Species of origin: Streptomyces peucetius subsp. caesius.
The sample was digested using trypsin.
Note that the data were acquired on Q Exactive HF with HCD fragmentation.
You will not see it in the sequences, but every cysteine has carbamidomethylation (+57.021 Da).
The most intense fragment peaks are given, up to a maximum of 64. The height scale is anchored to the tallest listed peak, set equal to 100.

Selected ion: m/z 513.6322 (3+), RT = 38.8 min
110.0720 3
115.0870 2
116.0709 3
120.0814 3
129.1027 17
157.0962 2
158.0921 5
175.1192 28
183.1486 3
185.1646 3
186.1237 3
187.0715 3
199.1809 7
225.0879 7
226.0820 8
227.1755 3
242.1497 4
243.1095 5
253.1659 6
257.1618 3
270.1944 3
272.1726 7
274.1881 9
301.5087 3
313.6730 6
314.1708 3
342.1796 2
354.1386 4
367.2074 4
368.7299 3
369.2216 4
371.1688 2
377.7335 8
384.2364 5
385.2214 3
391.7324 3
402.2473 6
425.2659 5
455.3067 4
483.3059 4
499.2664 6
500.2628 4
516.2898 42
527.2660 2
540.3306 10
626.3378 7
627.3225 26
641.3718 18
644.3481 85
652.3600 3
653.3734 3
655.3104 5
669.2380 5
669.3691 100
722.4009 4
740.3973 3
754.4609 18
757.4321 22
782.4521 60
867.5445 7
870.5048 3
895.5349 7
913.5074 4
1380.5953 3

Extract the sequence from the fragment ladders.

The 3+ precursor ion, m/z 513.6322, has neutral mass 1537.875 Da.

y ions read from the C-terminal end; the starting point is water plus a proton (19.018):
y1 175.1192: +156.1014 = R
y2 274.1881: +99.0689 = V
y3 402.2473: +128.0592 = Q
y4 516.2898: +114.0425 = N
y5 644.3481: +128.0583 = Q
y6 757.4321: +113.0840 = L/I
Last y -> MH+ (whole peptide): 781.45 = a gap (residues unknown)

Stepping through the b ions from the N-terminus, beginning from a proton (1.007):
b2 270.1944: +269.1871 = a gap that fits L/I + R (order open)
b3 384.2364: +114.0420 = N
b4 483.3059: +99.0695 = V
b5 540.3306: +57.0247 = G
b6 669.3691: +129.0385 = E
b7 782.4521: +113.0830 = L/I
b8 895.5349: +113.0828 = L/I

Reading, N- to C-terminus: [269.1871]NVGELLQNQVR (unresolved stretches are given as masses). Leu and Ile weigh the same, so both are written L.

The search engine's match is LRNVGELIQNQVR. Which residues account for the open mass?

Gap 269.1871 -> LR (269.185)
Calculated mass 1537.869 Da; observed 1537.875 Da.

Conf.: 99%
Peaks accounted for: 175.1192 y1, 274.1881 y2, 402.2473 y3, 516.2898 y4, 644.3481 y5, 757.4321 y6, 270.1944 b2, 384.2364 b3, 483.3059 b4, 540.3306 b5, 669.3691 b6, 782.4521 b7, 391.7324 b7(2+), 895.5349 b8, 158.0921 y1-17, 257.1618 y2-17, 385.2214 y3-17, 499.2664 y4-17, 627.3225 y5-17, 253.1659 b2-17, 367.2074 b3-17, 455.3067 a4, 641.3718 a6, 754.4609 a7, 867.5445 a8, 129.1027 int VG-28, 157.0962 int VG, 187.0715 int GE, 199.1809 int LI-28, 227.1755 int LI, 242.1497 int IQ, 243.1095 int QN, 342.1796 int NQV, 371.1688 int QNQ